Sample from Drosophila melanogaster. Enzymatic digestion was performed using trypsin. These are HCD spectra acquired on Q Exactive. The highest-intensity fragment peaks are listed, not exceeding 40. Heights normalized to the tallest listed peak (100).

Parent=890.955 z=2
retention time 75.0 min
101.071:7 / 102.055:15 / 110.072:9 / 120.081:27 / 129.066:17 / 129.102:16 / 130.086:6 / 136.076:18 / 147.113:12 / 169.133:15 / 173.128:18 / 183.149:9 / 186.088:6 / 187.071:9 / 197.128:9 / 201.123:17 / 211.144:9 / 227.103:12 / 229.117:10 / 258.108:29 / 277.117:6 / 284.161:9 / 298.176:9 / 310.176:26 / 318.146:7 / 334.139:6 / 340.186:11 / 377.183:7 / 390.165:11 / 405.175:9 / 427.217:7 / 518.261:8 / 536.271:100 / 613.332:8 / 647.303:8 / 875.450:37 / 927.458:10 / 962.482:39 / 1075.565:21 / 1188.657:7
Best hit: AGEFSTLLSPLEPEYK - 99%
Modified residues: none | Formula: C82H125N17O27 | Theoretical neutral mass: 1779.8931 Da | Matched intensity: 86% | Cleavages seen: 10 of 15 | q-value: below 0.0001 | Source protein: Exportin-2 (Cse1, Q9XZU1) | Protein positions: 945-960 | Observed mass: 1779.895 Da
Explained peaks:
a2+: 101.071
imm(E): 102.055
imm(F): 120.081
b2+: 129.066
y1-H2O+: 129.102
y1-NH3+: 130.086
imm(Y): 136.076
y1+: 147.113
internal LS-CO: 173.128
internal PL-CO: 183.149
internal GE: 187.071
internal LS: 201.123
internal PL: 211.144
internal EP: 227.103
b3+: 258.108
internal EF: 277.117
internal LSP: 298.176
y2+: 310.176
internal GEF: 334.139
internal PLE: 340.186
a4+: 377.183
internal PEY: 390.165
b4+: 405.175
internal SPLE: 427.217
y4-H2O+: 518.261
y4+: 536.271
y5-H2O+: 647.303
y7+: 875.450
y8+: 962.482
y9+: 1075.565
y10+: 1188.657